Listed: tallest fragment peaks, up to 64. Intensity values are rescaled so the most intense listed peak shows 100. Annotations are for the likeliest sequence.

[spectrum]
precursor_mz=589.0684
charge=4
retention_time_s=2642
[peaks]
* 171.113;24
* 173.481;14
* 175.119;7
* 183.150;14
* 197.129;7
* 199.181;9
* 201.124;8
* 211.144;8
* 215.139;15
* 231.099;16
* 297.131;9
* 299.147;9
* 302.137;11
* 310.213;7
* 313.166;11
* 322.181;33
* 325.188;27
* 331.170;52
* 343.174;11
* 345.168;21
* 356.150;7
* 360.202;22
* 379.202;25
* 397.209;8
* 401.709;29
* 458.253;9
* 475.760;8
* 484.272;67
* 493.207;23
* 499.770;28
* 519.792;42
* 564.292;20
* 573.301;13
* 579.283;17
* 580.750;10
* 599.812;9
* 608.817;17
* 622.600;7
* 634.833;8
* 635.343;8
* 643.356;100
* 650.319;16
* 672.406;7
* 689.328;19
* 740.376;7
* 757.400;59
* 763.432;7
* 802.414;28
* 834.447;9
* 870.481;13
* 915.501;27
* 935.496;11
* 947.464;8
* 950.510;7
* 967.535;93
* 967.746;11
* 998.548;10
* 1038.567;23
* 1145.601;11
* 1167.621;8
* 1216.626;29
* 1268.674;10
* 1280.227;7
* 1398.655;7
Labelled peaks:
mz,ion
175.12,y1 +R
360.20,y3 +AN
643.36,y5 +PK(cm)
322.18,y5++
757.40,y6 +N
379.20,y6++
870.48,y7 +L
967.54,y8 +P
484.27,y8++
1038.57,y9 +A
519.79,y9++
1167.62,y10 +E
1268.67,y11 +T
634.83,y11++
171.11,b2 +VA
397.21,b4 +PE
343.17,y3-NH3
740.38,y6-NH3
950.51,y8-NH3
475.76,y8-NH3++
183.15,internal-PL-CO
197.13,internal-PV
211.14,internal-PL
215.14,internal-LT
231.10,internal-TE
302.14,internal-TEA
310.21,internal-PVL
325.19,internal-PLN
356.15,internal-PEE
493.21,internal-PEEH
689.33,internal-PEEHPV
Putative IDs:
#1 VAPEEHPVLLTEAPLNPK(cm)ANR - 75%
Precursor neutral mass: 2352.244 Da

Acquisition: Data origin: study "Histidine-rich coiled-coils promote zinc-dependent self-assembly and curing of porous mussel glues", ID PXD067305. This sample is of Mytilus edulis origin. The digest was prepared with trypsin. Spectra from Orbitrap Fusion.